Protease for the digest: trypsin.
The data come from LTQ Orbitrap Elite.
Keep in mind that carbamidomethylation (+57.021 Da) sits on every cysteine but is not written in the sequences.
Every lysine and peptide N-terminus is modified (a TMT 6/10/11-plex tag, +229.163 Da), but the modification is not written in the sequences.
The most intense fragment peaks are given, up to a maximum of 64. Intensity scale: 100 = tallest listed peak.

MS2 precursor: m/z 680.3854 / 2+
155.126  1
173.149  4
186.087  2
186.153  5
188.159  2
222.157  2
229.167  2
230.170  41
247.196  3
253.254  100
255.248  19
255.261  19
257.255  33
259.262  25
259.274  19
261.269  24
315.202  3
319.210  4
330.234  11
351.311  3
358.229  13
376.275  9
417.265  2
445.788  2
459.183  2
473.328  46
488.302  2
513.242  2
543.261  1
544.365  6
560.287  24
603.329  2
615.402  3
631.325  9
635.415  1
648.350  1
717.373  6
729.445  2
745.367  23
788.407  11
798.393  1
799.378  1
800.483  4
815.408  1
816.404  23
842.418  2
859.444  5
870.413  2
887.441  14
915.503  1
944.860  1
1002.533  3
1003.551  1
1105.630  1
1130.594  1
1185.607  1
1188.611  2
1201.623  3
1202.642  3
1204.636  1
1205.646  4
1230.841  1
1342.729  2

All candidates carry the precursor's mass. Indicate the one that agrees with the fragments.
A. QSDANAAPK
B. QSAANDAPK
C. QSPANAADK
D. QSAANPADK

Option A, QSDANAAPK. Count of matched b and y ions: 14 for A, 8 for B, 4 for C and 4 for D.

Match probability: 99%
Identified fragments:
230.17	whole tag
330.23	a1
358.23	b1
376.28	y1
417.27	a2
473.33	y2
543.26	b3-NH3
544.37	y3
560.29	b3
603.33	a4
615.40	y4
631.33	b4
717.37	a5
729.45	y5
745.37	b5
788.41	a6
798.39	b6-H2O
799.38	b6-NH3
800.48	y6
816.40	b6
859.44	a7
870.41	b7-NH3
887.44	b7
915.50	y7
1002.53	y8